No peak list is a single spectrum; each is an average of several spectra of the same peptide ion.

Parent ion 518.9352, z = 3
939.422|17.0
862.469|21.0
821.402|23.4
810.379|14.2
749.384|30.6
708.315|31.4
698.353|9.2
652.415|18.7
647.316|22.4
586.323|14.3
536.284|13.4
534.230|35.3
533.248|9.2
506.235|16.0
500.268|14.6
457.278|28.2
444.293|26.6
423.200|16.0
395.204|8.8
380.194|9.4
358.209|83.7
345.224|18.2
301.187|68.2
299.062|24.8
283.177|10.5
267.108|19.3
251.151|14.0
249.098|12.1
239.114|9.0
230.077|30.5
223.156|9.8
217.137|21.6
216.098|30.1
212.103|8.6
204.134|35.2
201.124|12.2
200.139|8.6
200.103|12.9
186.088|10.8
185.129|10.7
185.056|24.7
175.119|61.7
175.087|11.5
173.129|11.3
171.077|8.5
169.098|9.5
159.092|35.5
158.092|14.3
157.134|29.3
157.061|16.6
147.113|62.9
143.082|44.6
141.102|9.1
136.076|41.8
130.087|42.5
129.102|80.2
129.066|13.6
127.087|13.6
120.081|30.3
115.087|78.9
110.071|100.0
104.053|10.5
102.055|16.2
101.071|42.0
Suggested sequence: AAQGVEHLYEVGPGK - confident, 99%
Formula: C69H107N19O22 | Explained intensity: 59% | Backbone bonds with an ion: 10 of 14 | Protein: Malonyl CoA-acyl carrier protein transacylase (fabD, P0AAI9) | Residues: 265-279 | Order not fixed by the main ion series: Q3-E6
Ion assignments:
939.422|17.0 <?>
862.469|21.0 <y8>
821.402|23.4 <?>
810.379|14.2 <?>
749.384|30.6 <y7>
708.315|31.4 <?>
698.353|9.2 <y13-NH3^2>
652.415|18.7 <?>
647.316|22.4 <?>
586.323|14.3 <y6>
536.284|13.4 <?>
534.230|35.3 <?>
533.248|9.2 <?>
506.235|16.0 <?>
500.268|14.6 <y9^2>
457.278|28.2 <y5>
444.293|26.6 <?>
423.200|16.0 <int(GVEH)>
395.204|8.8 <?>
380.194|9.4 <int(EHL)>
358.209|83.7 <y4>
345.224|18.2 <?>
301.187|68.2 <y3>
299.062|24.8 <?>
283.177|10.5 <y3-H2O>
267.108|19.3 <int(EH)>
251.151|14.0 <int(HL)>
249.098|12.1 <int(EH-H2O)>
239.114|9.0 <int(EH-CO)>
230.077|30.5 <?>
223.156|9.8 <int(HL-CO)>
217.137|21.6 <?>
216.098|30.1 <?>
212.103|8.6 <int(GPG)>
204.134|35.2 <y2>
201.124|12.2 <?>
200.139|8.6 <?>
200.103|12.9 <int(AQ)>
186.088|10.8 <int(QG)>
185.129|10.7 <?>
185.056|24.7 <?>
175.119|61.7 <?>
175.087|11.5 <?>
173.129|11.3 <?>
171.077|8.5 <?>
169.098|9.5 <?>
159.092|35.5 <?>
158.092|14.3 <int(QG-CO)>
157.134|29.3 <?>
157.061|16.6 <?>
147.113|62.9 <y1>
143.082|44.6 <b2>
141.102|9.1 <?>
136.076|41.8 <imm. Y>
130.087|42.5 <y1-NH3>
129.102|80.2 <y1-H2O>
129.066|13.6 <?>
127.087|13.6 <?>
120.081|30.3 <?>
115.087|78.9 <a2>
110.071|100.0 <imm. H>
104.053|10.5 <?>
102.055|16.2 <imm. E>
101.071|42.0 <imm. Q>

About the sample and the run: The sample originates from Escherichia coli. These are HCD spectra.